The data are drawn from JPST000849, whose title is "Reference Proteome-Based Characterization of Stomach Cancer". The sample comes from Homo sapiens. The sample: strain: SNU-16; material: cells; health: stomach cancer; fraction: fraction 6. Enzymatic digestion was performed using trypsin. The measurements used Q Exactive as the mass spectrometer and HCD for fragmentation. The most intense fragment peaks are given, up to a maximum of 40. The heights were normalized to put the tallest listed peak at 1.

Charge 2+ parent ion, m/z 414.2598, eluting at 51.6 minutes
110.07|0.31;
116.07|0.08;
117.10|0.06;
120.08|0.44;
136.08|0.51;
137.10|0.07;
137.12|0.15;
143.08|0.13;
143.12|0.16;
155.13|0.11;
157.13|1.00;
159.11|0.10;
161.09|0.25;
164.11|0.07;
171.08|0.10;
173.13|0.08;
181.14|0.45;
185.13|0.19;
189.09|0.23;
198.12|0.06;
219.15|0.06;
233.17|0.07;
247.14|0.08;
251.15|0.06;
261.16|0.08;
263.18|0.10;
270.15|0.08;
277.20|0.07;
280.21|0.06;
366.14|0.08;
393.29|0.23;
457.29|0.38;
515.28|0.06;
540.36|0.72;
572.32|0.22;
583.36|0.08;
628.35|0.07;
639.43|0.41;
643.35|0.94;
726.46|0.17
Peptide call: TSVFLVR(+6.02)
Conf.: very strong
Next best: -
PTMs: a heavy SILAC label on R7; Precursor mass error: +5.1 ppm; Protein match: Gem-associated protein 5 (GEMIN5, Q8TEQ6); Observed mass: 826.505 Da; Order taken from the database: none
Ion assignments: 540.36 -> y4; 181.14 -> y1; 120.08 -> imm(F); 639.43 -> y5; 161.09 -> a2; 189.09 -> b2; 393.29 -> y3; 726.46 -> y6; 263.18 -> y2-NH3; 171.08 -> b2-H2O; 270.15 -> b3-H2O; 164.11 -> y1-NH3; 280.21 -> y2